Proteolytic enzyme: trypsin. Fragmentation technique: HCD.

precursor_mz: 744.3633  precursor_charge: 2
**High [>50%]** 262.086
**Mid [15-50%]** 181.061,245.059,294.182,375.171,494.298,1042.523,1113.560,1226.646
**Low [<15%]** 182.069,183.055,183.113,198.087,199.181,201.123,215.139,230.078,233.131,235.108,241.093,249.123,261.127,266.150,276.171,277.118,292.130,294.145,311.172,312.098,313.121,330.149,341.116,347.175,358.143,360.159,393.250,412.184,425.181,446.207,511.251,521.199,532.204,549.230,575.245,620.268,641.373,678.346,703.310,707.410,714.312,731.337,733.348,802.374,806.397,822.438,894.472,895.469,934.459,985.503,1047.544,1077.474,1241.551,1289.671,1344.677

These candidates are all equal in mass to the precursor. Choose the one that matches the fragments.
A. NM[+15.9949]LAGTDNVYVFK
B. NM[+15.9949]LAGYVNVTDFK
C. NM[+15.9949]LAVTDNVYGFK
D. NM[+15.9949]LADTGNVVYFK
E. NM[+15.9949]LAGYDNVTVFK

Result: E, NM[+15.9949]LAGYDNVTVFK. Totals of matched b and y ions: 9 for A, 9 for B, 7 for C, 7 for D and 12 for E.

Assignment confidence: very high, 99%
Ion assignments: 183.113: VT-H2O internal; 198.087: b2-CH4SO; 201.123: VT internal; 230.078: DN internal; 233.131: M[+15.9949]L-CO internal; 245.059: b2-NH3; 261.127: M[+15.9949]L internal; 262.086: b2; 276.171: y2-H2O; 292.130: AGY internal; 294.182: y2; 311.172: b3-CH4SO; 347.175: a3; 358.143: b3-NH3; 375.171: b3; 393.250: y3; 446.207: b4; 494.298: y4; 707.410: y6; 822.438: y7; 985.503: y8; 1042.523: y9; 1077.474: b10-H2O; 1113.560: y10; 1226.646: y11